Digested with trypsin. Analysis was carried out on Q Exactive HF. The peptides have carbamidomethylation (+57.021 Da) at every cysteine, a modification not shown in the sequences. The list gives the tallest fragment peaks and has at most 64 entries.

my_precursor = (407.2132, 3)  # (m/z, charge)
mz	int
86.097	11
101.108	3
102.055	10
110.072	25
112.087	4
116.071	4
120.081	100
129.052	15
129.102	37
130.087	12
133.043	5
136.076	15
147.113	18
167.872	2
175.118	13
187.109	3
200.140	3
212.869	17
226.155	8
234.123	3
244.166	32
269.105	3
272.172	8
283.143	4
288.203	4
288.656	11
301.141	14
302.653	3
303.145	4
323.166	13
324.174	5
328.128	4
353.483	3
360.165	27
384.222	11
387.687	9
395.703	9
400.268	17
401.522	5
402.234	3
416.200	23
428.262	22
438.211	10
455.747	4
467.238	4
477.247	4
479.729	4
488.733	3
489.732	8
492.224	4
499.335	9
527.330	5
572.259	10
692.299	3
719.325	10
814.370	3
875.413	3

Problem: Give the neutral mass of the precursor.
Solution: (m/z − 1.00728) × 3 = 1218.618 Da.

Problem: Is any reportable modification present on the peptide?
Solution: No, there is none to report.

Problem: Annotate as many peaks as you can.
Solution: 147.11 y1 | 244.17 y2 | 402.23 y4 | 467.24 b3 | 234.12 b3^2+ | 302.65 b4^2+ | 719.33 b5 | 360.17 b5^2+ | 875.41 b7 | 438.21 b7^2+ | 488.73 b8^2+ | 129.10 y1-H2O | 130.09 y1-NH3 | 226.16 y2-H2O | 384.22 y4-H2O | 479.73 b8-H2O^2+ | 283.14 a2 | 572.26 internal-YRHD | 101.11 Imm-K | 110.07 Imm-H | 112.09 Imm-R-NH3 | 120.08 Imm-F | 136.08 Imm-Y

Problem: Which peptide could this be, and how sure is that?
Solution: FYRHDVGTPK
Probability correct: 0.99

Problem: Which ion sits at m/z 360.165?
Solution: The annotation at m/z 360.165 is b5^2+, which stands for the first 5 residues (FYRHD), charge 2+.

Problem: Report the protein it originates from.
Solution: VWFD domain-containing protein (DPMN_056666, A0A9D4HTT9), residues 342 to 351.